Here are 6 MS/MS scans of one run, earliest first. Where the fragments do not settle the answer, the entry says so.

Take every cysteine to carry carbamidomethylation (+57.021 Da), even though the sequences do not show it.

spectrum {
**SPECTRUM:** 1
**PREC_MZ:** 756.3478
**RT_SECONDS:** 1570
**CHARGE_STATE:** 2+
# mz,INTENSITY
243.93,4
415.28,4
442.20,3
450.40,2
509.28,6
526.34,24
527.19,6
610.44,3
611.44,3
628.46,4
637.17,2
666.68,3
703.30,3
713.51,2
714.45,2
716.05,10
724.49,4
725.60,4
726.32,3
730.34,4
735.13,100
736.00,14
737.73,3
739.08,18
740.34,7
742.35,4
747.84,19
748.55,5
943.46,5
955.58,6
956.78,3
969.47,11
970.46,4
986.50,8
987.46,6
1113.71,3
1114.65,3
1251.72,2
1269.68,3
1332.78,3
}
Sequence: [Carbamyl]-HAM[Oxidation]GTSDNIPANPK 0.35
Peak annotations:
y5	526.34
y9	955.58
y11 +GT	1113.71
b9	986.50
y5-NH3	509.28
b9-NH3	969.47
b12-NH3	1251.72
y5 isotope	527.19
b9-NH3 isotope	970.46
b9 isotope	987.46

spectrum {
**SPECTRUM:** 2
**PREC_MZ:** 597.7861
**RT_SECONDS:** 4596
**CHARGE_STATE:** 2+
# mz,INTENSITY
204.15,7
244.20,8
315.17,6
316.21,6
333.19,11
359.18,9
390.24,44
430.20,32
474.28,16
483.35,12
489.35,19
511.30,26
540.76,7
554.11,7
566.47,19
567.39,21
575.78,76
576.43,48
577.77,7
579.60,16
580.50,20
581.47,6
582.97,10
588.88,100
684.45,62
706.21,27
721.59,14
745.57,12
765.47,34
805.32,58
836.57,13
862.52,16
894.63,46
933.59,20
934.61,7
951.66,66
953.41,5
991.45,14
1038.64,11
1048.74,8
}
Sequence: [Carbamyl]-ADEAYLVGEGK 0.85
Peak annotations:
y2 +GK	204.15
y3 +E	333.19
y4 +G	390.24
y5 +V	489.35
y7 +YL	765.47
y8 +A	836.57
y9²⁺ +E	483.35
y10²⁺ +D	540.76
b3 +[Carbamyl]-ADE	359.18
b4 +A	430.20
b6 +YL	706.21
b7 +V	805.32
b8 +G	862.52
b9 +E	991.45
y3-H2O	315.17
y3-NH3	316.21
y9-H2O²⁺	474.28
parent-H2O²⁺	588.88

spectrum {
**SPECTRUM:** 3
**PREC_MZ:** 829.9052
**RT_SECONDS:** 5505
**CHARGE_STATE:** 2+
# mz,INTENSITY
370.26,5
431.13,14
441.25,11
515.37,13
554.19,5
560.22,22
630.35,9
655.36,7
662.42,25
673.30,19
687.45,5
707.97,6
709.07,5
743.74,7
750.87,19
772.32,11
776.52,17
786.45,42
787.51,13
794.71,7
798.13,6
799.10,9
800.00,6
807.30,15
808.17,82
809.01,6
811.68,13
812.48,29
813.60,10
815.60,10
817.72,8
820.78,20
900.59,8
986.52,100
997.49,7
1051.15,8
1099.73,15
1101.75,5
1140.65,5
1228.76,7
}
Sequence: [Carbamyl]-DGSGAELPINPGPTYK 0.30
Peak annotations:
y6	662.42
y7 +N	776.52
y9 +PI	986.52
y10 +L	1099.73
y11 +E	1228.76
y15²⁺	750.87
b5	431.13
b6 +E	560.22
b7 +L	673.30
b10 +PIN	997.49
b7-H2O	655.36
parent-H2O²⁺	820.78

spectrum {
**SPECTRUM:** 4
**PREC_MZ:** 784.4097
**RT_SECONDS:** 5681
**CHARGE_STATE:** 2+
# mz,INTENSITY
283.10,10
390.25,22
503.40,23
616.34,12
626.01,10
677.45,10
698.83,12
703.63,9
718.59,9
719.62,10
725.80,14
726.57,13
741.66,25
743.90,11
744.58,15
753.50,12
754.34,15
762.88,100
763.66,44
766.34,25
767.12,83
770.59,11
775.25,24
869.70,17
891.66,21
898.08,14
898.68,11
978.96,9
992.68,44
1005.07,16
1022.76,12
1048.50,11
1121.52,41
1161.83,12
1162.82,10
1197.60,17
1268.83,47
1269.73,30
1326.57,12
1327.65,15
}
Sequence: [Carbamyl]-KQFETFQILNEK 0.75; else K[Carbamyl]QFETFQILNEK 0.15
The doubt is over which residue is modified.
Peak annotations (first sequence):
y3 +NEK	390.25
y4 +L	503.40
y6 +QI	744.58
y7 +F	891.66
y8 +T	992.68
y9 +E	1121.52
y10 +F	1268.83
b5	677.45
y10 isotope	1269.73

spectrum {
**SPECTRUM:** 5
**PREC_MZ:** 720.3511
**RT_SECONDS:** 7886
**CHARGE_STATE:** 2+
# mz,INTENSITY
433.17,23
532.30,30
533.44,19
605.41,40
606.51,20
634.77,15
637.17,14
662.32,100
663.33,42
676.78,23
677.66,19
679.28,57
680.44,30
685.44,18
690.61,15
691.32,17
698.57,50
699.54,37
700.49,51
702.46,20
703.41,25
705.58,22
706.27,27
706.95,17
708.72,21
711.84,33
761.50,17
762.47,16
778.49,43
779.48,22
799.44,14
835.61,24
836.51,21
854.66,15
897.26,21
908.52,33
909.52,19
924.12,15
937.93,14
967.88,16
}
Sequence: [Carbamyl]-EFIVFVGPSGCGK 0.90
Peak annotations:
y6	605.41
y7 +G	662.32
y8 +V	761.50
y9 +F	908.52
b3 +[Carbamyl]-EFI	433.17
b4 +V	532.30
b5 +F	679.28
b6 +V	778.49
b7 +G	835.61
y6 isotope	606.51
y7 isotope	663.33
b5 isotope	680.44
b6 isotope	779.48
y9 isotope	909.52

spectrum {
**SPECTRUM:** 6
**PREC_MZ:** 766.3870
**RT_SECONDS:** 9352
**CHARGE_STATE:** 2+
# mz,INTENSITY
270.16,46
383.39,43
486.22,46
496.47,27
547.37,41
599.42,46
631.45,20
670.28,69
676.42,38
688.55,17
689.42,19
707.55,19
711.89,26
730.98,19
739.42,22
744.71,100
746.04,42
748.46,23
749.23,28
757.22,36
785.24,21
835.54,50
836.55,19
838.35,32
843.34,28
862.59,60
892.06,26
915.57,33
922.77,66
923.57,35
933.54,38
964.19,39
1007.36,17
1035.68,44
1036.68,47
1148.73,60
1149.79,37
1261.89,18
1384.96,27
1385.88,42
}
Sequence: [Carbamyl]-LEEALASVEDWVK 0.90
Peak annotations:
y4	547.37
y5 +E	676.42
y7 +SV	862.59
y8 +A	933.54
y12²⁺	688.55
b4	486.22
b5 +L	599.42
b6 +A	670.28
b12	1385.88
b7-H2O	739.42

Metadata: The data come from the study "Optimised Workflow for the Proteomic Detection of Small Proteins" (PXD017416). organism=Bacillus subtilis subsp. subtilis str. 168. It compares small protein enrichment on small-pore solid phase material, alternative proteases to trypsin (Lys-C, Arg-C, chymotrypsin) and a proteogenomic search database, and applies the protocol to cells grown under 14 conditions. Sample conditions: strain: 168 trp+; material: cells; extract: Lys-C digest; method: LTQ Orbitrap Elite, CID. The digesting enzyme was trypsin. Peptide fragmentation: CID. MS2 resolution: low (0.5 m/z tolerance).